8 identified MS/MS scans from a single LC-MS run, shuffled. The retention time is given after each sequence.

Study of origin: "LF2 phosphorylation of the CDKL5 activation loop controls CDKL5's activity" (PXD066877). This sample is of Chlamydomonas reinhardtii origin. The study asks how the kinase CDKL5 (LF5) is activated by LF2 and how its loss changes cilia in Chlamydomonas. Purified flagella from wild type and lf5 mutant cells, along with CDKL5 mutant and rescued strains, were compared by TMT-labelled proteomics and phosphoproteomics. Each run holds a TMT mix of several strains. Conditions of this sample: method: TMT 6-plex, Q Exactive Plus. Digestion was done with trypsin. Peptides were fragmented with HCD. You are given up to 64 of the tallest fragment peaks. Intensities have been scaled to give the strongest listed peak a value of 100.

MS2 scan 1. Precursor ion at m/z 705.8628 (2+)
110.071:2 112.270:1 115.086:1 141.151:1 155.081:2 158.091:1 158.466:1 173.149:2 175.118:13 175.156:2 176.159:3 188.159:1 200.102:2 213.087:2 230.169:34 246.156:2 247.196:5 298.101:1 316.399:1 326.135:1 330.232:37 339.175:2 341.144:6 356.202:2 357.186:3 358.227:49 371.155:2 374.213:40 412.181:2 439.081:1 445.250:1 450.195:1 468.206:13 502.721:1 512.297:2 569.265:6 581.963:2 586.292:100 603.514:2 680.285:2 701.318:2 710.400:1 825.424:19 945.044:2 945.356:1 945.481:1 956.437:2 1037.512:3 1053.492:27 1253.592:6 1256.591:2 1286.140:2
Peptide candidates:
#1 (tmt)-QPGPTDPDQAR, near certain, 99%
Assignments:
| m/z | ion |
|---|---|
| 155.081 | int. PG |
| 158.091 | y1-NH3 |
| 175.118 | y1 |
| 200.102 | int. QA |
| 213.087 | int. DP |
| 230.169 | whole tag |
| 246.156 | y2 |
| 330.232 | a1 |
| 341.144 | int. PDQ |
| 356.202 | y3-H2O |
| 357.186 | y3-NH3 |
| 358.227 | b1 |
| 371.155 | int. GPTD |
| 374.213 | y3 |
| 412.181 | int. PDQA |
| 468.206 | int. PGPTD |
| 512.297 | b3 |
| 569.265 | y5-NH3 |
| 586.292 | y5 |
| 701.318 | y6 |
| 710.400 | b5 |
| 825.424 | b6 |
| 956.437 | y9 |
| 1037.512 | b8 |
| 1053.492 | y10 |
RT (min): 125.0

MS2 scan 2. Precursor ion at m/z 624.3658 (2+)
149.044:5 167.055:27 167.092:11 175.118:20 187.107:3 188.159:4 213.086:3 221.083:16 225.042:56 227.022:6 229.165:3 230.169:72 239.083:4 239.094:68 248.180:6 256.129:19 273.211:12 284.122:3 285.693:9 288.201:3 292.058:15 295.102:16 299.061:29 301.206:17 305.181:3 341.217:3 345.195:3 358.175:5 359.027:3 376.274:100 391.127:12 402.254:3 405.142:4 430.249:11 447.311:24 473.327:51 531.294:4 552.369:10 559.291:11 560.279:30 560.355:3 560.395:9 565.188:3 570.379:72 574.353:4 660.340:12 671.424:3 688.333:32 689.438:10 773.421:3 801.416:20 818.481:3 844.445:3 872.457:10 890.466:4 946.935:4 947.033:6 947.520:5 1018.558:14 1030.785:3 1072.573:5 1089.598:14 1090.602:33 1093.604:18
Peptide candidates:
#1 (tmt)-AEEEIAK(tmt), near certain, 99%
Assignments:
| m/z | ion |
|---|---|
| 230.169 | whole tag |
| 273.211 | a1 |
| 301.206 | b1 |
| 376.274 | y1 |
| 402.254 | a2 |
| 430.249 | b2 |
| 447.311 | y2 |
| 531.294 | a3 |
| 559.291 | b3 |
| 560.395 | y3 |
| 660.340 | a4 |
| 671.424 | y4-H2O |
| 688.333 | b4 |
| 689.438 | y4 |
| 773.421 | a5 |
| 801.416 | b5 |
| 818.481 | y5 |
| 872.457 | b6 |
| 947.520 | y6 |
RT (min): 179.6

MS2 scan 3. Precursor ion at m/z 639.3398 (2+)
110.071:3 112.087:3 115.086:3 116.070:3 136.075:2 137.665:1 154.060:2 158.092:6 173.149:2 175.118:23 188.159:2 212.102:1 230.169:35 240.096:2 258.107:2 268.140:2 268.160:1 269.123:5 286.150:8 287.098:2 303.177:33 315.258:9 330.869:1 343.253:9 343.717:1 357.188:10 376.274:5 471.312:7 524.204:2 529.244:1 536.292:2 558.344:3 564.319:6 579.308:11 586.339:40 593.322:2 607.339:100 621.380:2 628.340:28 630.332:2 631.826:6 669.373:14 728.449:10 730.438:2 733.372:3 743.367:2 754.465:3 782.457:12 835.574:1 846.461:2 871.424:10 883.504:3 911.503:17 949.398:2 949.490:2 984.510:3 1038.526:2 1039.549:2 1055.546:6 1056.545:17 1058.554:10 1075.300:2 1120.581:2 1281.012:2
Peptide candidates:
#1 (tmt)-LQDM(ox)IEQR, near certain, 99%
Assignments:
| m/z | ion |
|---|---|
| 112.087 | immonium R-NH3 |
| 158.092 | y1-NH3 |
| 175.118 | y1 |
| 230.169 | whole tag |
| 286.150 | y2-NH3 |
| 303.177 | y2 |
| 315.258 | a1 |
| 343.253 | b1 |
| 471.312 | b2 |
| 558.344 | a3 |
| 586.339 | b3 |
| 607.339 | p-CH4SO²⁺ |
| 628.340 | y5-CH4SO |
| 630.332 | p-H2O²⁺ |
| 669.373 | b4-CH4SO |
| 733.372 | b4 |
| 743.367 | y6-CH4SO |
| 782.457 | b5-CH4SO |
| 846.461 | b5 |
| 871.424 | y7-CH4SO |
| 911.503 | b6-CH4SO |
RT (min): 182.8

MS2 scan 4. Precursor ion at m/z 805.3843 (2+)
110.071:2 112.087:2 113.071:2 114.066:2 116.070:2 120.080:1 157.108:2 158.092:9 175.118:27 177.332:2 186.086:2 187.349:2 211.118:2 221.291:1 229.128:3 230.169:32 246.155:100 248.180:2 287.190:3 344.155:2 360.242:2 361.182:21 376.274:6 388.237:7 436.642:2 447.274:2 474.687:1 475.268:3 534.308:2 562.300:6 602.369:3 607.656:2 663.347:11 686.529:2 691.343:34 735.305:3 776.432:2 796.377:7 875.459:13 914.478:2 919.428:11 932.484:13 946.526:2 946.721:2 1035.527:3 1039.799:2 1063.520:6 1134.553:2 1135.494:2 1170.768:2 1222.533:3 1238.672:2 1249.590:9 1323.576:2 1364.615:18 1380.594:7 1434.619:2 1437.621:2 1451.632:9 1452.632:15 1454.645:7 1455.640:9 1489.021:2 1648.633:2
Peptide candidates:
#1 (tmt)-GTSSELAGMADDAR, near certain, 99%
Assignments:
| m/z | ion |
|---|---|
| 112.087 | immonium R-NH3 |
| 157.108 | y1-H2O |
| 158.092 | y1-NH3 |
| 175.118 | y1 |
| 229.128 | y2-NH3 |
| 230.169 | whole tag |
| 246.155 | y2 |
| 287.190 | b1 |
| 344.155 | y3-NH3 |
| 360.242 | a2 |
| 361.182 | y3 |
| 388.237 | b2 |
| 447.274 | a3 |
| 475.268 | b3 |
| 534.308 | a4 |
| 562.300 | b4 |
| 663.347 | a5 |
| 691.343 | b5 |
| 735.305 | y7 |
| 796.377 | p-H2O²⁺ |
| 875.459 | b7 |
| 914.478 | b8-H2O |
| 919.428 | y9 |
| 932.484 | b8 |
| 1035.527 | a9 |
| 1063.520 | b9 |
| 1134.553 | b10 |
| 1135.494 | y11 |
| 1222.533 | y12 |
| 1249.590 | b11 |
| 1323.576 | y13 |
| 1364.615 | b12 |
RT (min): 215.1

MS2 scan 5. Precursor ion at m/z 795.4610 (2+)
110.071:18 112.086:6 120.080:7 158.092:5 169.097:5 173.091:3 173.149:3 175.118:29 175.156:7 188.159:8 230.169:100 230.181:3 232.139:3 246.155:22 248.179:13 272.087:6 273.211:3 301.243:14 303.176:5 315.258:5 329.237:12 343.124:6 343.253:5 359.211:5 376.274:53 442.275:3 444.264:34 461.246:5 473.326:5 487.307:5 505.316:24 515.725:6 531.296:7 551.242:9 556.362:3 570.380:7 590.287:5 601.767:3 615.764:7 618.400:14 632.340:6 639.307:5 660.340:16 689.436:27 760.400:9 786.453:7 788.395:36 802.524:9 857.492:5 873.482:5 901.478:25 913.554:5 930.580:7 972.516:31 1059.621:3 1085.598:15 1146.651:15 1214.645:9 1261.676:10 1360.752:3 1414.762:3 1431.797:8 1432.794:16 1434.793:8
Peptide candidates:
#1 (tmt)-VDSEQIAIEK(tmt), near certain, 99%
Assignments:
| m/z | ion |
|---|---|
| 230.169 | whole tag |
| 301.243 | a1 |
| 329.237 | b1 |
| 376.274 | y1 |
| 444.264 | b2 |
| 487.307 | y2-H2O |
| 505.316 | y2 |
| 531.296 | b3 |
| 618.400 | y3 |
| 632.340 | a4 |
| 660.340 | b4 |
| 689.436 | y4 |
| 760.400 | a5 |
| 786.453 | p-H2O²⁺ |
| 788.395 | b5 |
| 802.524 | y5 |
| 873.482 | a6 |
| 901.478 | b6 |
| 913.554 | y6-NH3 |
| 930.580 | y6 |
| 972.516 | b7 |
| 1059.621 | y7 |
| 1085.598 | b8 |
| 1146.651 | y8 |
| 1214.645 | b9 |
| 1261.676 | y9 |
RT (min): 227.5

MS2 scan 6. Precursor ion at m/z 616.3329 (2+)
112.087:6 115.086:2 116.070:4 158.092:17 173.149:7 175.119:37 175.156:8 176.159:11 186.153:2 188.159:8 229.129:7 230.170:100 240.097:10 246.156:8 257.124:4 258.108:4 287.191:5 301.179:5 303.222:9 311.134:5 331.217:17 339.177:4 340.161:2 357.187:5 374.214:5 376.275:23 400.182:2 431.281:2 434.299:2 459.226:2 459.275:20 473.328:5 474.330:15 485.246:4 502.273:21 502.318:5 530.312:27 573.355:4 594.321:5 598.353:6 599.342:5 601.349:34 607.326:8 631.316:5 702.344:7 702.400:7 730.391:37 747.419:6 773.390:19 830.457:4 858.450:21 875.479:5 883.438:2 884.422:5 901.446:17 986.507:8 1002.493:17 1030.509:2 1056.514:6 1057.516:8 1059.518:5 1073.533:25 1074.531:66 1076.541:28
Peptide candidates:
#1 (tmt)-TQAAEQQAR, near certain, 99%
Assignments:
| m/z | ion |
|---|---|
| 112.087 | immonium R-NH3 |
| 158.092 | y1-NH3 |
| 175.119 | y1 |
| 229.129 | y2-NH3 |
| 230.170 | whole tag |
| 240.097 | int. EQ-H2O |
| 246.156 | y2 |
| 257.124 | int. QQ |
| 258.108 | int. EQ |
| 303.222 | a1 |
| 331.217 | b1 |
| 357.187 | y3-NH3 |
| 374.214 | y3 |
| 400.182 | int. QAAE |
| 431.281 | a2 |
| 459.275 | b2 |
| 485.246 | y4-NH3 |
| 502.273 | y4 |
| 502.318 | a3 |
| 530.312 | b3 |
| 573.355 | a4 |
| 601.349 | b4 |
| 607.326 | p-H2O²⁺ |
| 631.316 | y5 |
| 702.400 | a5 |
| 730.391 | b5 |
| 773.390 | y7 |
| 830.457 | a6 |
| 858.450 | b6 |
| 883.438 | y8-H2O |
| 884.422 | y8-NH3 |
| 901.446 | y8 |
| 986.507 | b7 |
RT (min): 87.9

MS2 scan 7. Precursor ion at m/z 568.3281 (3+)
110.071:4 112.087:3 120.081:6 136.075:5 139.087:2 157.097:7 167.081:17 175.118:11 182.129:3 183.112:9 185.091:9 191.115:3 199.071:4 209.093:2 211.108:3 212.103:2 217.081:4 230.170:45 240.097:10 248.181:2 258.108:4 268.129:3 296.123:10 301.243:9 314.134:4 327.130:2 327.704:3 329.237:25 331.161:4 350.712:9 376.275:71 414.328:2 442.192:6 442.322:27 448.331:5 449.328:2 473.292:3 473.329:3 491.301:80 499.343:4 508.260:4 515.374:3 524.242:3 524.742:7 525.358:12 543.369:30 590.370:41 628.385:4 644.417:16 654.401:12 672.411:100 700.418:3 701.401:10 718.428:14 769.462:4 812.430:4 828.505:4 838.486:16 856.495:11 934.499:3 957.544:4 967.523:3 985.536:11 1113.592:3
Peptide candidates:
#1 (tmt)-VLTEPSEQVDK(tmt), near certain, 99%
Assignments:
| m/z | ion |
|---|---|
| 157.097 | int. PS-CO |
| 167.081 | int. PS-H2O |
| 185.091 | int. PS |
| 199.071 | int. SE-H2O |
| 217.081 | int. SE |
| 230.170 | whole tag |
| 240.097 | int. EQ-H2O |
| 258.108 | int. EQ |
| 296.123 | int. EPS-H2O |
| 301.243 | a1 |
| 314.134 | int. EPS |
| 329.237 | b1 |
| 350.712 | y4-H2O²⁺ |
| 376.275 | y1 |
| 414.328 | a2 |
| 442.192 | int. PSEQ |
| 442.322 | b2 |
| 473.292 | y2-H2O |
| 491.301 | y2 |
| 515.374 | a3 |
| 525.358 | b3-H2O |
| 543.369 | b3 |
| 590.370 | y3 |
| 644.417 | a4 |
| 654.401 | b4-H2O |
| 672.411 | b4 |
| 700.418 | y4-H2O |
| 701.401 | y4-NH3 |
| 718.428 | y4 |
| 769.462 | b5 |
| 828.505 | a6 |
| 838.486 | b6-H2O |
| 856.495 | b6 |
| 934.499 | y6 |
| 957.544 | a7 |
| 967.523 | b7-H2O |
| 985.536 | b7 |
| 1113.592 | b8 |
RT (min): 225.8

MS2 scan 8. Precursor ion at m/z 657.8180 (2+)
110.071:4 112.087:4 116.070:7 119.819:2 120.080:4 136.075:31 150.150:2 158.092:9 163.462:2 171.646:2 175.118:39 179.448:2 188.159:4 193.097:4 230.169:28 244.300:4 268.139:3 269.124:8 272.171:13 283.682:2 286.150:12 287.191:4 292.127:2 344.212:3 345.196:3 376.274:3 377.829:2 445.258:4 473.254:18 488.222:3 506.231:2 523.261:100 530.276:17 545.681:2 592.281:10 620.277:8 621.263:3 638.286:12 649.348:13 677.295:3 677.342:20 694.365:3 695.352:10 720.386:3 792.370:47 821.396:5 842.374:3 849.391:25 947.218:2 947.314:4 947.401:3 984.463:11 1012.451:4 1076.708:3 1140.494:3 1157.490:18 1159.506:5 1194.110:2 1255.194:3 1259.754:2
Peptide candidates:
#1 (tmt)-GGEGFDGYQR, near certain, 99%
Assignments:
| m/z | ion |
|---|---|
| 112.087 | immonium R-NH3 |
| 120.080 | immonium F |
| 136.075 | immonium Y |
| 158.092 | y1-NH3 |
| 175.118 | y1 |
| 230.169 | whole tag |
| 286.150 | y2-NH3 |
| 287.191 | b1 |
| 292.127 | int. YQ |
| 344.212 | b2 |
| 445.258 | a3 |
| 473.254 | b3 |
| 506.231 | y4-NH3 |
| 523.261 | y4 |
| 530.276 | b4 |
| 620.277 | y5-H2O |
| 621.263 | y5-NH3 |
| 638.286 | y5 |
| 649.348 | a5 |
| 677.342 | b5 |
| 792.370 | b6 |
| 821.396 | a7 |
| 842.374 | y7 |
| 849.391 | b7 |
| 984.463 | a8 |
| 1012.451 | b8 |
RT (min): 166.6